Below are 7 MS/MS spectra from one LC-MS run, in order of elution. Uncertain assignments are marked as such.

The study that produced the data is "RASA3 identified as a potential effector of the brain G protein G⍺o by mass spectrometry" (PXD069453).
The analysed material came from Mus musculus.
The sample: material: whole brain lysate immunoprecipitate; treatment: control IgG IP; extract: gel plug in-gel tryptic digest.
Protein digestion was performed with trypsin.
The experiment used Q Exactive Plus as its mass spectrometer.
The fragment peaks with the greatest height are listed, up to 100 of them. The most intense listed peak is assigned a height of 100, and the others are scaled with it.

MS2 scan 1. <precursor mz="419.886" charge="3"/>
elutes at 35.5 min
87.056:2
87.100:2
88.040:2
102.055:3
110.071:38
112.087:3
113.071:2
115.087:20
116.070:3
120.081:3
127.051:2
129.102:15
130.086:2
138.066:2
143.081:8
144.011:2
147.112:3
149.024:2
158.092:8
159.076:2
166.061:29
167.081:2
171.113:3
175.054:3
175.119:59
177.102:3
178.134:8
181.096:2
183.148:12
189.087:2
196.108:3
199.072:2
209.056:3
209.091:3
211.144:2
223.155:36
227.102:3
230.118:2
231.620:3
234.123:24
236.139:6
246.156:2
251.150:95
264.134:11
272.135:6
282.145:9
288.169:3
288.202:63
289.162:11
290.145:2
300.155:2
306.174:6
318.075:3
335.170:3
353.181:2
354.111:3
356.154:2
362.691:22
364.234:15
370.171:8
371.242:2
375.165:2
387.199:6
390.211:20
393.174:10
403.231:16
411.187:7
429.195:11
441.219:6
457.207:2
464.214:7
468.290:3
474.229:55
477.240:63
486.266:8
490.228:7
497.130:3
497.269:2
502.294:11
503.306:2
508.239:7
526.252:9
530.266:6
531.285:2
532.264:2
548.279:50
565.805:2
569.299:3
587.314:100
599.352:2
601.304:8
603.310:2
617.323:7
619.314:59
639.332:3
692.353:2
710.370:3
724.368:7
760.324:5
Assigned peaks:
477.240	y4
619.314	y6
175.119	y1
548.279	y5
390.211	y3
429.195	b3
289.162	y2
526.252	b4
282.145	b2-H2O
158.092	y1-NH3
601.304	y6-H2O
508.239	b4-H2O
411.187	b3-H2O
530.266	y5-H2O
272.135	y2-NH3
639.332	b5
102.055	imm(E)
112.087	imm(R-NH3)
710.370	b6
300.155	b2
692.353	b6-H2O
230.118	y4-H2O(2+)
87.056	imm(N)
Assignment: (ac)-EKEPIAASTNR
Estimated confidence: 65%
Other candidates: EK(ac)EPIAASTNR [20%]
Protein's organism: Mus musculus

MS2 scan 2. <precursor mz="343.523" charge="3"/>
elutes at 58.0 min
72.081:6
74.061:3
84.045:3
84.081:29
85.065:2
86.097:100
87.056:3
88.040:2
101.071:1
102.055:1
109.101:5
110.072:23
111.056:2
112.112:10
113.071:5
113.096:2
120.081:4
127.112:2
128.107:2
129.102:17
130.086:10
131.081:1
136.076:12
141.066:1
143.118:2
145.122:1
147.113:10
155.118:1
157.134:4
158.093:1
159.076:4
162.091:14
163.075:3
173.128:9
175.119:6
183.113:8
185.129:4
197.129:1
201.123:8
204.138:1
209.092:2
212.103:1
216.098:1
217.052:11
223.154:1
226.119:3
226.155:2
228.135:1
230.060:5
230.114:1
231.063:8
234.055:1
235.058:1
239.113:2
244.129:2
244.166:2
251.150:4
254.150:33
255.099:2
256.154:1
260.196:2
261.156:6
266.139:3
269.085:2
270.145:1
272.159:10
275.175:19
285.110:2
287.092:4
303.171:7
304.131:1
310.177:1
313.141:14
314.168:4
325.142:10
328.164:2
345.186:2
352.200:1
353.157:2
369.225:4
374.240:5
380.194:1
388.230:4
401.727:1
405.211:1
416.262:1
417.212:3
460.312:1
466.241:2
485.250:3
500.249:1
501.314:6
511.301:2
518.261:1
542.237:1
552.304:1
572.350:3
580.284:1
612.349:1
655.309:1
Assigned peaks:
86.097	imm(L/I)
84.081	imm(K-NH3)
110.072	imm(H)
275.175	a2
129.102	y1-H2O
136.076	imm(Y)
147.113	y1
112.112	a1
130.086	y1-NH3
303.171	b2
261.156	y2
374.240	y3
251.150	internal HL
417.212	b3
87.056	imm(N)
74.061	y1(2+)
244.129	y2-NH3
511.301	y4
353.157	internal NTH
328.164	b5(2+)
239.113	internal TH
466.241	internal NTHL
500.249	b4-H2O
216.098	internal NT
223.154	internal HL-CO
352.200	internal THL
612.349	y5
518.261	b4
256.154	y4(2+)
131.081	y2(2+)
228.135	internal LN
Assignment: (+26)-LYNTHLNK
Estimated confidence: 70%

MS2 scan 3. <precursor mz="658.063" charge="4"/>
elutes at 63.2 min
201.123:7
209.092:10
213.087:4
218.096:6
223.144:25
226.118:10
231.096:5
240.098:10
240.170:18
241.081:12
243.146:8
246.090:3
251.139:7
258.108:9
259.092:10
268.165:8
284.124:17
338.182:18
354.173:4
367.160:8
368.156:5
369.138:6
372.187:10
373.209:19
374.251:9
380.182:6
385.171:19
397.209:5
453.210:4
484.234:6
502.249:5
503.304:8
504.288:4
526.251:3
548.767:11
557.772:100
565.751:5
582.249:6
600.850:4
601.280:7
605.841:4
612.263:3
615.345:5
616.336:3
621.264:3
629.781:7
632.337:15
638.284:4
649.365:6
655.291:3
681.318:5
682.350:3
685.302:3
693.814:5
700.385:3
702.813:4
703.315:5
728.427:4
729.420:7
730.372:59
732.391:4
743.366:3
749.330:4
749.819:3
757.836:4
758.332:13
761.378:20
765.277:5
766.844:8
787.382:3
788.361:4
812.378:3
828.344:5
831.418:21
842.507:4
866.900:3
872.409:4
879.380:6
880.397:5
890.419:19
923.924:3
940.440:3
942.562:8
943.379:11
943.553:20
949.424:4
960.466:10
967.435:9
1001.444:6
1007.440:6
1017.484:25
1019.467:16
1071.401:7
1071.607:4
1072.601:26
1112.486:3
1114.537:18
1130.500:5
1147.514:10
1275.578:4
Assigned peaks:
761.378	y6
890.419	y7
240.170	a2
1019.467	y8
632.337	y5
758.332	y12-NH3(2+)
372.187	y6-H2O(2+)
1147.514	y9
967.435	b8-NH3
374.251	y3
243.146	y4-H2O(2+)
268.165	b2
766.844	y12(2+)
251.139	b2-NH3
629.781	y10-NH3(2+)
380.182	b3-NH3
1001.444	y8-H2O
1130.500	y9-NH3
397.209	b3
565.751	y9-NH3(2+)
703.315	y11(2+) isotope
693.814	y11-H2O(2+)
880.397	b7-NH3
757.836	y12-H2O(2+)
702.813	y11(2+)
1275.578	y10
872.409	y7-H2O
866.900	y14(2+)
526.251	b4
655.291	b5
923.924	y15(2+)
743.366	y6-H2O
Assignment: (+26)-QLEEEKNSLQEQQEEEEEARK
Estimated confidence: 80%

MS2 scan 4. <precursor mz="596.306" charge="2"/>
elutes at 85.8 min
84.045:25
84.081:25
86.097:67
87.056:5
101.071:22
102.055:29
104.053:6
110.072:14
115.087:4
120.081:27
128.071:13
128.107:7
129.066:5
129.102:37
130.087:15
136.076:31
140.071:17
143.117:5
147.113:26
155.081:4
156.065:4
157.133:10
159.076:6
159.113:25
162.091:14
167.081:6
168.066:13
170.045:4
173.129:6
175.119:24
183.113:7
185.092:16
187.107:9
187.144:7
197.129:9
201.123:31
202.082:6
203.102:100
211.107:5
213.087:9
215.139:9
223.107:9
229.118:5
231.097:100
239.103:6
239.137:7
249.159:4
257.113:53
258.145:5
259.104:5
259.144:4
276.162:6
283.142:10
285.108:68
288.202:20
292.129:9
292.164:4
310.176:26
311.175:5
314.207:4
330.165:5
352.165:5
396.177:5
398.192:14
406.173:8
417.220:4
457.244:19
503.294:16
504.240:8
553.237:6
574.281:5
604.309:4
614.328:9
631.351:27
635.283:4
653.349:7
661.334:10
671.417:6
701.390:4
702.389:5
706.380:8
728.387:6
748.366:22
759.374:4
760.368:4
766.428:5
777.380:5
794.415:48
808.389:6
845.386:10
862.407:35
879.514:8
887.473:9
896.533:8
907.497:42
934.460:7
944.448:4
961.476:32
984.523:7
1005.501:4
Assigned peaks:
285.108	b2
86.097	imm(L/I)
257.113	a2
794.415	y6
907.497	y7
136.076	imm(Y)
102.055	imm(E)
631.351	y5
84.045	imm(E-H2O)
175.119	y1
101.071	imm(Q)
457.244	internal QNLT
503.294	y4
398.192	b3
128.071	a1
614.328	y5-NH3
406.173	internal YQN
777.380	y6-NH3
87.056	imm(N)
156.065	b1
Assignment: (+26)-EELYQNLTR
Estimated confidence: 90%
Monoisotopic mass: 1190.5932 Da; Protein's organism: Mus musculus

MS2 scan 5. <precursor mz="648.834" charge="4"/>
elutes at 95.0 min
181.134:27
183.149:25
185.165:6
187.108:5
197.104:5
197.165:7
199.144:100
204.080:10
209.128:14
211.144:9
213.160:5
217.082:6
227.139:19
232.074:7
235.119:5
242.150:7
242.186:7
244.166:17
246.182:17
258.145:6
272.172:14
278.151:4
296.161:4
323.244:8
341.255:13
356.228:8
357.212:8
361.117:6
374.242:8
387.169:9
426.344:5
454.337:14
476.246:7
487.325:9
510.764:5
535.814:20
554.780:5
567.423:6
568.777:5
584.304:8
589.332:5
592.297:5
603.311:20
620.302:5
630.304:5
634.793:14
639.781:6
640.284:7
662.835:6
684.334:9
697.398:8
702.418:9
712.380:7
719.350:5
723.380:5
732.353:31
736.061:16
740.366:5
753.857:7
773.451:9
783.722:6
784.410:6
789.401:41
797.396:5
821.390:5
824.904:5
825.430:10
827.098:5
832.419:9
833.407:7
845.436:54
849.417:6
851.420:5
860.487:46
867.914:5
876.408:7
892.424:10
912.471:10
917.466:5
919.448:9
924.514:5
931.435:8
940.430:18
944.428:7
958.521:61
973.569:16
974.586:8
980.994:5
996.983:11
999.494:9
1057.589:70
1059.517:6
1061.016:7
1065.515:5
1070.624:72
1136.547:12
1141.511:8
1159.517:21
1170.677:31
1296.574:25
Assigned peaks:
199.144	a2
1070.624	y10
860.487	y8
789.401	y21(3+)
535.814	y10(2+)
227.139	b2
246.182	y2
244.166	y4(2+)
973.569	y9
736.061	y20(3+)
209.128	b2-H2O
387.169	b3
773.451	y7
487.325	y4
702.418	y6
356.228	y3-H2O
374.242	y3
357.212	y3-NH3
584.304	internal PLSASQ
712.380	y19(3+)
640.284	b6-H2O
361.117	internal C(cam)AE
740.366	b20(3+)
827.098	y22(3+)
Assignment: (ac)-ALC(cam)AEADRLQQSHPLSASQIQVK
Estimated confidence: 85%
Formula: C109H182N34O37S; Monoisotopic mass: 2591.3126 Da; Protein's organism: Mus musculus

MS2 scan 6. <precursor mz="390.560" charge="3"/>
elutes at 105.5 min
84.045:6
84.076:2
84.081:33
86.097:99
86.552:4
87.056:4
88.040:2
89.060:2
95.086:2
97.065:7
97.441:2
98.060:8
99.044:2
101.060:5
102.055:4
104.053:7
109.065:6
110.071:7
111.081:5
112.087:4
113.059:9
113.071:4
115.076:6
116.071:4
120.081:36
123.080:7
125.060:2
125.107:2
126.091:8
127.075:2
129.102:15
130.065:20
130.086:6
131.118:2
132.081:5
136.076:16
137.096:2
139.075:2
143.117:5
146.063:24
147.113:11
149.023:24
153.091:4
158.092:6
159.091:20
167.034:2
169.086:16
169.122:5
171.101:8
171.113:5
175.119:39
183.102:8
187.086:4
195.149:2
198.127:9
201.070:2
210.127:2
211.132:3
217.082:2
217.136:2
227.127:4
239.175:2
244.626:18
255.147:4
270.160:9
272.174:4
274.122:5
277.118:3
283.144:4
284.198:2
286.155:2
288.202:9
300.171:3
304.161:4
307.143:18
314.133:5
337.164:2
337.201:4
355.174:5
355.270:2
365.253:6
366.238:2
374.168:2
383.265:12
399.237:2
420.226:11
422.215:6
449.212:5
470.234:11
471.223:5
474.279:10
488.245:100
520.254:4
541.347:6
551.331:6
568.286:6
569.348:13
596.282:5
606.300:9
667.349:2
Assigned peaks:
488.245	y4
86.097	imm(L/I)
175.119	y1
84.081	imm(K-NH3)
159.091	imm(W)
244.626	y4(2+)
569.348	b4
383.265	b3
470.234	y4-H2O
158.092	y1-NH3
84.045	imm(E-H2O)
541.347	a4
365.253	b3-H2O
551.331	b4-H2O
171.113	b1
143.117	a1
471.223	y4-NH3
314.133	internal PSE
102.055	imm(E)
304.161	y2
112.087	imm(R-NH3)
272.174	internal WI-CO
300.171	internal WI
217.082	internal SE
399.237	internal LVW
374.168	y3-NH3
366.238	b3-NH3
284.198	b2
355.270	a3
286.155	internal VW
Assignment: (ac)-KLVWIPSER
Estimated confidence: 70%

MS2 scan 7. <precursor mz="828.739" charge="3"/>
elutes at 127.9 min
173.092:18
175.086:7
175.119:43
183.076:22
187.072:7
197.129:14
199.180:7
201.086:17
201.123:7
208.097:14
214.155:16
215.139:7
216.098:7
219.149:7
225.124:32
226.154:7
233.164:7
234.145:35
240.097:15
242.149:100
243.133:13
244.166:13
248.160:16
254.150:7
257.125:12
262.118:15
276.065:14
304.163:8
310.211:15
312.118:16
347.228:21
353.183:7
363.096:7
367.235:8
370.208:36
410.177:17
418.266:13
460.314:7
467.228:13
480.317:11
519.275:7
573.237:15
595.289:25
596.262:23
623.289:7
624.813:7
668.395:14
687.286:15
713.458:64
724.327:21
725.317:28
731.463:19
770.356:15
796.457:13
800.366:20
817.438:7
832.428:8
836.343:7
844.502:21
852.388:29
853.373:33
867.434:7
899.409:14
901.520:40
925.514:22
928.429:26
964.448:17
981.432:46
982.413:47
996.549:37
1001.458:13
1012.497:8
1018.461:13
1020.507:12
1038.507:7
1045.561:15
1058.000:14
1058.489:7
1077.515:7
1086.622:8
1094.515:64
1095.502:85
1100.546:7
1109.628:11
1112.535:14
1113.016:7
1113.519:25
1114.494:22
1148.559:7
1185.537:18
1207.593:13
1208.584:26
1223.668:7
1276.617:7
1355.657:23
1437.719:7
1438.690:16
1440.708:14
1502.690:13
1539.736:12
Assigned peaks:
242.149	b2
1095.502	y8
982.413	y7
175.119	y1
370.208	b3
853.373	y6
225.124	b2-NH3
725.317	y5
1208.584	y9
1113.519	y17-NH3(2+)
1355.657	y10
596.262	y4
1438.690	y11-CH4SO
214.155	a2
1112.535	b9-NH3
1058.000	y16(2+)
467.228	y3
1001.458	y15(2+)
1502.690	y11
1539.736	y12-CH4SO
304.163	y2
1113.016	y17-H2O(2+)
353.183	b3-NH3
1276.617	b10
836.343	y6-NH3
Assignment: LQQLFNHTM(ox)FILEQEEYQ(deam)R
Estimated confidence: 90%
Formula: C111H166N28O35S; Monoisotopic mass: 2483.1791 Da